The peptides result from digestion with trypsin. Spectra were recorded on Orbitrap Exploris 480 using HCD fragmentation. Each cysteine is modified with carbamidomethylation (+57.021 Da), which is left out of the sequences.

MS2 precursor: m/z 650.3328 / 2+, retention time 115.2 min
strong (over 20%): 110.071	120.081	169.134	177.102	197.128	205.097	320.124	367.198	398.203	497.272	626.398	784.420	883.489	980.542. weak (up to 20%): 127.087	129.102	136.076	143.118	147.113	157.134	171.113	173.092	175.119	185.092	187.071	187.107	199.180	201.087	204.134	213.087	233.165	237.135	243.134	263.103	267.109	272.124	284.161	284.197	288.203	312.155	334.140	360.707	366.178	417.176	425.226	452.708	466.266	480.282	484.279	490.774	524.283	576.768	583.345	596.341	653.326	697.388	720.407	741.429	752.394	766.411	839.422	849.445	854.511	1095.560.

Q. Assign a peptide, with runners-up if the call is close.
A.
- GFDPVSTVVHEL (prob. 0.99)

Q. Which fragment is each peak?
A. a(2) (177.10), imm(F) (120.08), y(7) (784.42), PV-28 internal (169.13), y(3) (398.20), b(2) (205.10), y(9) (980.54), PV internal (197.13), imm(H) (110.07), y(4) (497.27), b(3) (320.12), y(8) (883.49), y(9)(2+) (490.77), DP internal (213.09), DP-28 internal (185.09), FD internal (263.10), y(6) (697.39), HE internal (267.11), VH internal (237.14), y(2)-18 (243.13), PVSTVV internal (583.35), PVS internal (284.16), DPV internal (312.16), y(5) (596.34), VS internal (187.11), y(7)-18 (766.41), VHE internal (366.18), PVSTV internal (484.28), b(4) (417.18), y(10) (1095.56)

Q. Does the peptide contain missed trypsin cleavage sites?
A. It has none.